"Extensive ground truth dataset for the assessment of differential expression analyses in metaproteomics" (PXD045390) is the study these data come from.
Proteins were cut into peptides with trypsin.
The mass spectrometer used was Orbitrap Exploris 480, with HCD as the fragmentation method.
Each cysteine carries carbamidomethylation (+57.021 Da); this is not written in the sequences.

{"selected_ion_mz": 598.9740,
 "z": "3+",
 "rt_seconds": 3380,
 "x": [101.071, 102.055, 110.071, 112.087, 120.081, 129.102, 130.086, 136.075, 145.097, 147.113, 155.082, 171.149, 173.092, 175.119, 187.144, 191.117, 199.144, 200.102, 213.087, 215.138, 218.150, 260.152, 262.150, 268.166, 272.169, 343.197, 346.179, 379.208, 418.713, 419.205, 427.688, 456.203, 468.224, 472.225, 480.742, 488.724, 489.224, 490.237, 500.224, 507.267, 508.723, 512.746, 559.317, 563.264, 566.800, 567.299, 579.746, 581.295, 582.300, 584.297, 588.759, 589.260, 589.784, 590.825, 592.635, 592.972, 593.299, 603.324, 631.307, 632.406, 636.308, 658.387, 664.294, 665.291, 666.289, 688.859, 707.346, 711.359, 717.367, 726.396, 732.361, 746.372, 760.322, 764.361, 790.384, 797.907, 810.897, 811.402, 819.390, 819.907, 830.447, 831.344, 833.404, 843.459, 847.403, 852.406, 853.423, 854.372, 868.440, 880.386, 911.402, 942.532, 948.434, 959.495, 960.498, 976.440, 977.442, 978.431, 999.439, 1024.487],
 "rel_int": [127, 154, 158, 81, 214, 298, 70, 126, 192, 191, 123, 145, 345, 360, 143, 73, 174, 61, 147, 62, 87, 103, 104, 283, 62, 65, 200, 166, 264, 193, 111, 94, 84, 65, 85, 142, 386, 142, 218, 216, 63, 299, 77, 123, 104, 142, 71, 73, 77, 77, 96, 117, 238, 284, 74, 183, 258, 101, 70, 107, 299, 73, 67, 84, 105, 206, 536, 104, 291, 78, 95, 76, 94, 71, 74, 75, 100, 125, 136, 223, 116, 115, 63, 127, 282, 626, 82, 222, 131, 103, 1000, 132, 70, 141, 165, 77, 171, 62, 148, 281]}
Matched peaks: {"y1": 175.119, "y4 2+": 260.152, "y7 2+": 418.713, "y12 2+": 688.859, "y13 2+": 746.372, "y14 2+": 819.907, "b3": 419.205, "b4": 490.237, "b5": 603.324, "b6": 717.367, "b7": 830.447, "b8": 959.495, "b14 2+": 810.897, "y5-NH3": 631.307, "y6-NH3": 732.361, "y7-NH3": 819.390, "y8-NH3": 948.434, "y14-NH3 2+": 811.402, "b4-H2O": 472.225, "parent-H2O 3+": 592.972, "parent-NH3 3+": 593.299, "immonium E": 102.055, "immonium R-NH3": 112.087, "immonium F": 120.081, "b8 M+1": 960.498}
Hits:
- RFDAINLESTETSRR (confidence 0.99)
Formula: C74H123N25O27 | Calculated monoisotopic mass: 1793.9020 Da | Mass error: -1.0 ppm | Matched intensity: 25% | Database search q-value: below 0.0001
Apparently also in the isolation window: VVM[Oxidation]PYTASDAK (2+), giving y1 147.113, b2 199.144, y2 218.150, b3 346.179, b6 707.346, y8 852.406, y9 999.439